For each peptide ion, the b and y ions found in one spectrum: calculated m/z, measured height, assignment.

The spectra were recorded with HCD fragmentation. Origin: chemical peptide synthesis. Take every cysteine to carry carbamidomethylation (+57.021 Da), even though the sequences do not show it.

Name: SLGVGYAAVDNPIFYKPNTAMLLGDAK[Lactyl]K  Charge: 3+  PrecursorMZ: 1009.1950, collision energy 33
147.113 : 544 [y1] | 201.123 : 524 [b2] | 258.145 : 782 [b3] | 347.229 : 192 [y2] | 418.266 : 292 [y3]
577.298 : 216 [b6] | 590.314 : 446 [y5] | 990.037 : 300 [y17++] | 1104.572 : 261 [y19++] | 1189.625 : 245 [y21++]
1257.647 : 357 [b13] | 1330.703 : 999 [y12]

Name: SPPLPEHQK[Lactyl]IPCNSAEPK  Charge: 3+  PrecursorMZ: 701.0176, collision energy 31
147.113 : 227 [y1] | 185.092 : 926 [b2] | 244.166 : 999 [y2] | 282.145 : 217 [b3] | 323.164 : 15 [y6++]
373.208 : 44 [y3] | 395.229 : 138 [b4] | 444.245 : 57 [y4] | 451.705 : 87 [y8++] | 531.277 : 104 [y5]
543.783 : 320 [b9++] | 600.325 : 46 [b10++] | 621.324 : 19 [b6] | 645.320 : 109 [y6] | 805.386 : 32 [y13++]
886.442 : 24 [b8] | 958.980 : 132 [y16++] | 1015.488 : 26 [y9] | 1199.642 : 67 [b10]

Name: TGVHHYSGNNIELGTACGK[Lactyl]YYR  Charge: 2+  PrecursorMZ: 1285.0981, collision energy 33
175.119 : 393 [y1] | 258.145 : 90 [b3] | 395.204 : 850 [b4] | 501.246 : 169 [y3] | 532.263 : 999 [b5]
695.326 : 710 [b6] | 701.362 : 85 [y4] | 758.383 : 291 [y5] | 782.358 : 269 [b7] | 953.422 : 115 [b9]
1067.465 : 249 [b10] | 1116.511 : 436 [b20++] | 1147.520 : 111 [y9] | 1180.549 : 123 [b11] | 1309.592 : 209 [b12]
1422.676 : 130 [b13] | 1787.838 : 92 [y15]

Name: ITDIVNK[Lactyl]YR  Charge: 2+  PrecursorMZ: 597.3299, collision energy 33
175.119 : 369 [y1] | 215.139 : 250 [b2] | 330.166 : 415 [b3] | 338.182 : 97 [y2] | 443.250 : 33 [b4]
538.298 : 91 [y3] | 652.341 : 513 [y4] | 751.410 : 813 [y5] | 864.494 : 322 [y6] | 979.521 : 999 [y7]
1080.568 : 493 [y8]

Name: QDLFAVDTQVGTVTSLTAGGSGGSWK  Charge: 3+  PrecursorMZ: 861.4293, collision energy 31
147.113 : 118 [y1] | 239.126 : 15 [y4++] | 244.093 : 220 [b2] | 333.192 : 181 [y2] | 357.177 : 271 [b3]
420.224 : 16 [y3] | 477.246 : 103 [y4] | 504.245 : 219 [b4] | 534.267 : 269 [y5] | 575.282 : 145 [b5]
621.299 : 54 [y6] | 674.351 : 328 [b6] | 678.321 : 290 [y7] | 735.342 : 707 [y8] | 782.902 : 50 [y17++]
789.378 : 71 [b7] | 806.379 : 334 [y9] | 897.455 : 7 [y19++] | 907.427 : 999 [y10] | 1018.484 : 163 [b9]
1020.511 : 263 [y11] | 1107.543 : 203 [y12] | 1174.574 : 21 [b11] | 1208.591 : 262 [y13] | 1275.622 : 120 [b12]
1307.659 : 31 [y14] | 1408.707 : 39 [y15] | 1465.728 : 11 [y16] | 1564.797 : 24 [y17]

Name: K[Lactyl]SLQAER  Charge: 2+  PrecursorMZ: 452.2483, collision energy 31
175.119 : 348 [y1] | 265.153 : 6 [b4++] | 288.155 : 353 [b2] | 304.162 : 93 [y2] | 308.674 : 8 [y5++]
375.199 : 335 [y3] | 401.239 : 120 [b3] | 503.257 : 403 [y4] | 529.298 : 31 [b4] | 600.335 : 21 [b5]
616.341 : 999 [y5] | 703.373 : 814 [y6]

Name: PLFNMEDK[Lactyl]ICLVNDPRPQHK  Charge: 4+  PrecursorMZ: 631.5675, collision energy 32
147.113 : 747 [y1] | 211.144 : 137 [b2] | 255.145 : 15 [y4++] | 284.172 : 144 [y2] | 331.174 : 63 [y8+++]
358.213 : 324 [b3] | 381.722 : 999 [y6++] | 412.230 : 15 [y3] | 439.236 : 44 [y7++] | 472.255 : 181 [b4]
496.257 : 87 [y8++] | 545.791 : 126 [y9++] | 603.296 : 296 [b5] | 732.339 : 247 [b6] | 738.891 : 60 [y12++]
747.366 : 13 [b18+++] | 762.437 : 852 [y6] | 809.403 : 9 [y19+++] | 847.365 : 181 [b7] | 877.464 : 171 [y7]
929.939 : 8 [b15++] | 960.983 : 10 [y15++] | 991.507 : 53 [y8] | 1047.482 : 330 [b8] | 1090.575 : 61 [y9]
1160.566 : 190 [b9] | 1189.075 : 190 [b19++]

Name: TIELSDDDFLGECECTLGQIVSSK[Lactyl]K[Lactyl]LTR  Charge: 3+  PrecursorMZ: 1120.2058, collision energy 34
175.119 : 476 [y1] | 215.139 : 414 [b2] | 276.167 : 230 [y2] | 344.182 : 306 [b3] | 389.251 : 134 [y3]
457.266 : 125 [b4] | 589.367 : 288 [y4] | 789.483 : 159 [y5] | 876.515 : 242 [y6] | 889.379 : 151 [b8]
963.547 : 865 [y7] | 1062.615 : 999 [y8] | 1175.699 : 369 [y9] | 1360.779 : 582 [y11]

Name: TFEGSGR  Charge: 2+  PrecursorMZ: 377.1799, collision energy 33
175.119 : 999 [y1] | 249.123 : 25 [b2] | 378.166 : 57 [b3]

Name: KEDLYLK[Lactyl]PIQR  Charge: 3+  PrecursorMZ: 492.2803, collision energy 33
175.119 : 78 [y1] | 257.161 : 93 [y4++] | 258.145 : 26 [b2] | 303.178 : 61 [y2] | 357.219 : 16 [y5++]
373.172 : 38 [b3] | 413.761 : 2 [y6++] | 416.262 : 71 [y3] | 486.256 : 63 [b4] | 513.314 : 999 [y4]
530.290 : 1 [b8++] | 649.319 : 114 [b5] | 713.430 : 93 [y5] | 762.403 : 141 [b6] | 826.515 : 23 [y6]
962.519 : 10 [b7]

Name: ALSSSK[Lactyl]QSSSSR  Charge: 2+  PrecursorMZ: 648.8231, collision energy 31
175.119 : 289 [y1] | 185.128 : 999 [b2] | 272.160 : 501 [b3] | 349.183 : 286 [y3] | 359.193 : 90 [b4]
436.215 : 287 [y4] | 469.731 : 47 [y8++] | 523.247 : 761 [y5] | 613.305 : 146 [y11++] | 651.306 : 77 [y6]
774.399 : 18 [b7] | 851.422 : 68 [y7] | 938.454 : 43 [y8] | 948.463 : 27 [b9] | 1025.486 : 96 [y9]
1112.518 : 44 [y10]